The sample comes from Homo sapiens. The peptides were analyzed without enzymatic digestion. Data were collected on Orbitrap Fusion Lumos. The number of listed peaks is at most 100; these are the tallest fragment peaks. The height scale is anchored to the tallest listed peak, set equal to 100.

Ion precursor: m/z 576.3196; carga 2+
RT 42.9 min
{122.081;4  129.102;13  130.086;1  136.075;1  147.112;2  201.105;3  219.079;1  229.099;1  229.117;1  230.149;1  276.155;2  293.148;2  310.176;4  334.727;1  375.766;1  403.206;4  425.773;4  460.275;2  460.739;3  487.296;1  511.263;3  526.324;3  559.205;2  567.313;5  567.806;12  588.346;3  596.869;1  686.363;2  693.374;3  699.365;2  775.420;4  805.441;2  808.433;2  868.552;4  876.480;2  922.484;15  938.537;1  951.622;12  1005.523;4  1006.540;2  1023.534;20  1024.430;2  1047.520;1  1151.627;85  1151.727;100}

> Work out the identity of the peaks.
y1 +K (147.112); y2 +E (276.155); y4 +LA (460.275); y7 +SEV (775.420); y8 +F (922.484); y9 +T (1023.534); b2 +KT (230.149); b7 (805.441); b8 +A (876.480); b9 +E (1005.523); y1-H2O (129.102); y1-NH3 (130.086); prec-H2O++ (567.313); prec-NH3++ (567.806); prec (1151.627)

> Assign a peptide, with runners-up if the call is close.
KTFSEVLAEK (prob. 99%)

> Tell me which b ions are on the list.
b2, b7, b8 and b9.